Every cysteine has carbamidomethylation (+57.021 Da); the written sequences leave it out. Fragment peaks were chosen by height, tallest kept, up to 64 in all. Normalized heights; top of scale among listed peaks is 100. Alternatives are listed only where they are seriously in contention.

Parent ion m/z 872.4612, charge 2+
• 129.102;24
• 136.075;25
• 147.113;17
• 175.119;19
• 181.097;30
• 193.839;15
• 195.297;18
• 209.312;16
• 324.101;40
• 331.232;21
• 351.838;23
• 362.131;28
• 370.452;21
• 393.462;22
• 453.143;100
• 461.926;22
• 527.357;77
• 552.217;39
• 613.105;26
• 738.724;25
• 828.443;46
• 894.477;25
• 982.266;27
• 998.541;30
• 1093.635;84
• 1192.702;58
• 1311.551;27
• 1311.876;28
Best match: YCEVVSGATHLPVIAK
Probability correct: 0.90
Calculated monoisotopic mass: 1742.9025 Da; Bond coverage: 7 of 15; From protein: Dihydroorotate dehydrogenase B (NAD(+)), catalytic subunit (ANACAC_02954, B0MHJ2); Residues: 173-188; Order not shown by the fragments: Y1-C2, S6-L11, P12-V13, I14-A15
Peak annotations: y1 (147.113), y3 (331.232), y5 (527.357), y11 (1093.635), y12 (1192.702), b2 (324.101), b3 (453.143), b4 (552.217), y1-H2O (129.102), Imm-Y (136.075)

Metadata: Organisms in this study: Anaerostipes caccae and Pseudoramibacter alactolyticus. Sample conditions: material: cells; time: mid-exponential phase. Digest: trypsin. Data were collected with HCD fragmentation on Q Exactive.